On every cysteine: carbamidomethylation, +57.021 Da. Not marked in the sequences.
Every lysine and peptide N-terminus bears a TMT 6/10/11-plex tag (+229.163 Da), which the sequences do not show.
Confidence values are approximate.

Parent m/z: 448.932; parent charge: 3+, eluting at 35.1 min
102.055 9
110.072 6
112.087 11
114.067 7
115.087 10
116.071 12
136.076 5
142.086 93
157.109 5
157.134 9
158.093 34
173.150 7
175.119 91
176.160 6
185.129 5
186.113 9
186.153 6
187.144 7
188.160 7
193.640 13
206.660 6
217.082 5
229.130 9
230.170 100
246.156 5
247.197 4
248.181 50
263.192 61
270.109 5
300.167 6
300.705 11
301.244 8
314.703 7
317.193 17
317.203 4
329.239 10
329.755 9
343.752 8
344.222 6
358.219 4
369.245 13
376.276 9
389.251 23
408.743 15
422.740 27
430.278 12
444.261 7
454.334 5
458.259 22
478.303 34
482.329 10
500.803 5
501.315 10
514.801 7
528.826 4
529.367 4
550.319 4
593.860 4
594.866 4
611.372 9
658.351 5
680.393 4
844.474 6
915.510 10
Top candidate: RLESEAIAAR
ID confidence: 0.99
Mods: only the fixed ones
Molecular formula: C54[13C]4H102N17[15N]O18
Calculated mass: 1343.7724 Da
Intensity explained: 46%
Backbone bonds with an ion: 8 of 9
Neutral mass: 1343.774 Da
Residues the ladder does not order: L2-E3
Assigned peaks:
175.12 y1
246.16 y2
317.19 y3
430.28 y4
501.32 y5
193.64 b1²⁺
314.70 b3²⁺
358.22 b4²⁺
844.47 b5
422.74 b5²⁺
915.51 b6
458.26 b6²⁺
514.80 b7²⁺
550.32 b8²⁺
157.11 y1-H2O
158.09 y1-NH3
229.13 y2-NH3
300.17 y3-NH3
482.33 b2-NH3
611.37 b3-NH3
102.06 imm. E
112.09 imm. R-NH3
230.17 tag ion

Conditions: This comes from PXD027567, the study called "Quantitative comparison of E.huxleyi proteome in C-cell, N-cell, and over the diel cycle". Source organism: Emiliania huxleyi. Proteolytic enzyme: trypsin. The spectra come from Q Exactive HF, and fragmentation was by HCD.